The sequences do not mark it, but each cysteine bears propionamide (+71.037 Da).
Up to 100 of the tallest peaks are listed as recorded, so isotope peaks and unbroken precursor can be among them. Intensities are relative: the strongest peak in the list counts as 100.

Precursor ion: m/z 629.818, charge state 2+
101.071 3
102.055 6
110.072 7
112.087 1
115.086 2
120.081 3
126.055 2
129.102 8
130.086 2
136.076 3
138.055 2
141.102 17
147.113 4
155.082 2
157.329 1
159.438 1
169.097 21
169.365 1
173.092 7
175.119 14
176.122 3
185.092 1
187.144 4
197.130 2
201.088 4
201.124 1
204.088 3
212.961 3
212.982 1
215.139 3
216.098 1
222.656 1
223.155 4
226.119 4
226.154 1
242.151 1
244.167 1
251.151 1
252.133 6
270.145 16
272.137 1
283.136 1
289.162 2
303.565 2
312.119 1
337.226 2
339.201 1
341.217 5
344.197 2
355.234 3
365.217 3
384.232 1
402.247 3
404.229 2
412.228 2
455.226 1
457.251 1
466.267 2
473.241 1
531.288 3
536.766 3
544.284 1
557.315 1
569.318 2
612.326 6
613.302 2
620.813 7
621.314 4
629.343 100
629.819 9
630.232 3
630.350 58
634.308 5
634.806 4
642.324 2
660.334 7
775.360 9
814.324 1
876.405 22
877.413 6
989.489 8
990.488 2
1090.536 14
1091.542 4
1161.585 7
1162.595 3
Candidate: PATLTDEEINR
Probability: 0.99
Formula: C52H87N15O21
Cleavages seen: 10 of 10
Source protein: C-1-tetrahydrofolate synthase, cytoplasmic (MTHFD1, A4FUD0)
Position in protein: 507-517
Peptide ends: one end was not made by the enzyme
What each peak is: 876.405 -> y7; 169.097 -> b2; 141.102 -> a2; 270.145 -> b3; 1090.536 -> y9; 175.119 -> y1; 775.360 -> y6; 629.819 -> precursor++; 989.489 -> y8; 660.334 -> y5; 620.813 -> precursor-H2O++; 173.092 -> int AT; 1161.585 -> y10; 877.413 -> y7 isotope; 102.055 -> E immonium; 252.133 -> b3-H2O; 1091.542 -> y9 isotope; 187.144 -> int TL-CO; 621.314 -> precursor-H2O++ isotope; 215.139 -> int TL; 365.217 -> b4-H2O; 1162.595 -> y10 isotope; 176.122 -> y1 isotope; 531.288 -> y4; 402.247 -> y3; 536.766 -> y9-H2O++; 990.488 -> y8 isotope; 197.130 -> int TL-H2O; 466.267 -> b5-H2O; 155.082 -> int AT-H2O; 289.162 -> y2; 642.324 -> y5-H2O; 242.151 -> a3; 112.087 -> R-NH3 immonium; 272.137 -> y2-NH3

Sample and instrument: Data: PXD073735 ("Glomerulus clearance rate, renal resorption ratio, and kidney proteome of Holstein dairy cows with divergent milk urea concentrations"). Material from Bos taurus was analysed. Conditions of this sample: strain: German Holstein; material: kidney cortex and medulla; medium: total mixed ration, 15% crude protein. Digestion of the proteins employed trypsin. Acquisition instrument: Q Exactive HF.